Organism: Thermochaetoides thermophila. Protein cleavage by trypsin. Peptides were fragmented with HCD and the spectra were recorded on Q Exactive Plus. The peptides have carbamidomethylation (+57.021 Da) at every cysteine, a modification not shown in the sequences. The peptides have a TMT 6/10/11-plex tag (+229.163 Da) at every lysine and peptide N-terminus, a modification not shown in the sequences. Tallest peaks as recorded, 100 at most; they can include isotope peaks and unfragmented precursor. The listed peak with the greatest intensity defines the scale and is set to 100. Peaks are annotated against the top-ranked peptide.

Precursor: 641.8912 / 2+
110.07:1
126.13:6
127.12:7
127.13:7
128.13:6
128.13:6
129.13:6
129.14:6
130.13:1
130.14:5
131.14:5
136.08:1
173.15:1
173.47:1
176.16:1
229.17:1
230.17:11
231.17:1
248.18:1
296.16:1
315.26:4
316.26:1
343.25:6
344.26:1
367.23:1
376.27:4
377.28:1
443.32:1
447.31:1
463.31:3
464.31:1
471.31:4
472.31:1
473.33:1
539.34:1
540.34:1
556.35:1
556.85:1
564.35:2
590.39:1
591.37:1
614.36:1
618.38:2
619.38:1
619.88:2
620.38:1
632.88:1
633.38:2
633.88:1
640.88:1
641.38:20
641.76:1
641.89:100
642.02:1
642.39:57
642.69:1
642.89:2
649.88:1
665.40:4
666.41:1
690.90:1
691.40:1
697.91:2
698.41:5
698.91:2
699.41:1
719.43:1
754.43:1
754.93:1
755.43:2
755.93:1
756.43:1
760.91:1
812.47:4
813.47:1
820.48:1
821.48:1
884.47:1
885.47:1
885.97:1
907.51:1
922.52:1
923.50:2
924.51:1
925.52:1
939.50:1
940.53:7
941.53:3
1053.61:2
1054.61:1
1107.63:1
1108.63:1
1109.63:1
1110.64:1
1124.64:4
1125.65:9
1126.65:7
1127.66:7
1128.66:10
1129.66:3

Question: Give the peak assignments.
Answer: 376.27 -> y_1 | 463.31 -> y_2 | 564.35 -> y_3 | 665.40 -> y_4 | 812.47 -> y_5 | 940.53 -> y_6 | 343.25 -> b_1 | 471.31 -> b_2 | 618.38 -> b_3 | 719.43 -> b_4 | 820.48 -> b_5 | 907.51 -> b_6 | 922.52 -> y_6-H2O | 923.50 -> y_6-NH3 | 315.26 -> a_1 | 443.32 -> a_2 | 590.39 -> a_3 | 632.88 -> precursor-H2O²⁺ | 633.38 -> precursor-NH3²⁺ | 641.89 -> precursor²⁺ | 230.17 -> tag ion | 126.13 -> reporter ion | 127.12 -> reporter ion | 127.13 -> reporter ion | 128.13 -> reporter ion | 128.13 -> reporter ion | 129.13 -> reporter ion | 129.14 -> reporter ion | 130.13 -> reporter ion | 130.14 -> reporter ion | 131.14 -> reporter ion | 231.17 -> tag ion isotope | 316.26 -> a_1 isotope | 344.26 -> b_1 isotope | 377.28 -> y_1 isotope | 464.31 -> y_2 isotope | 472.31 -> b_2 isotope | 619.38 -> b_3 isotope | 633.88 -> precursor-NH3²⁺ isotope | 642.39 -> precursor²⁺ isotope | 642.89 -> precursor²⁺ 2nd isotope | 666.41 -> y_4 isotope | 813.47 -> y_5 isotope | 821.48 -> b_5 isotope | 924.51 -> y_6-NH3 isotope | 941.53 -> y_6 isotope

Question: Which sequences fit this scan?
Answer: IQFTTSK 99%